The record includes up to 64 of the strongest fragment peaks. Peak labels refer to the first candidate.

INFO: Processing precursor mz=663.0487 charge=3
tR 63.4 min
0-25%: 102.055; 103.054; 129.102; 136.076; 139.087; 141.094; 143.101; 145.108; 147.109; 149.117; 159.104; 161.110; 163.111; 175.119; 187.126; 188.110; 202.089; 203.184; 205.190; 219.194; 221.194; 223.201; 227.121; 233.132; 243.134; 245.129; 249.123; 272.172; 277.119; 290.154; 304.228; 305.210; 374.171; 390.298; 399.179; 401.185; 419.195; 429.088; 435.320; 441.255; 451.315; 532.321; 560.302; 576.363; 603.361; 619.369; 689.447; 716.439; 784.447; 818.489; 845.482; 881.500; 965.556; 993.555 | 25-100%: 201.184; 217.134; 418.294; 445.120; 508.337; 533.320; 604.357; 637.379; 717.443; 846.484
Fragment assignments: 451.32 y1 | 508.34 y2 | 637.38 y3 | 784.45 y4 | 881.50 y5 | 441.26 y5++ | 418.29 b1 | 533.32 b2 | 604.36 b3 | 717.44 b4 | 846.48 b5 | 993.56 b6 | 619.37 y3-H2O | 390.30 a1 | 576.36 a3 | 689.45 a4 | 818.49 a5 | 965.56 a6 | 217.13 int. PF-CO | 243.13 int. LE | 245.13 int. PF | 249.12 int. EF-CO | 277.12 int. EF | 374.17 int. PFE | 102.06 immonium E | 305.21 tag ion
Best match: (itraq8)-IDALEFLPFEGK(itraq8) (near certain, 99%)
Mods: an iTRAQ 8-plex tag on the N-terminus and an iTRAQ 8-plex tag on K12
Chemical formula: C80[13C]14H147N19[15N]2O25
Monoisotopic mass: 1986.1287 Da
Share of listed intensity explained: 74%
Bond coverage: 11 of 11
Source protein: tRNA (guanine(10)-N(2))-methyltransferase TRMT11 (Trmt11, Q7TNK6)
Observed mass: 1986.124 Da
Residues whose order the peaks leave open: none

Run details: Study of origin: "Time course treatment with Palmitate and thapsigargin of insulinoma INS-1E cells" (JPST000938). Species sampled: Rattus rattus. Sample details: material: INS-1E insulinoma cells; strain: INS-1E. The digestion used trypsin. Setup: LTQ Orbitrap Velos, HCD.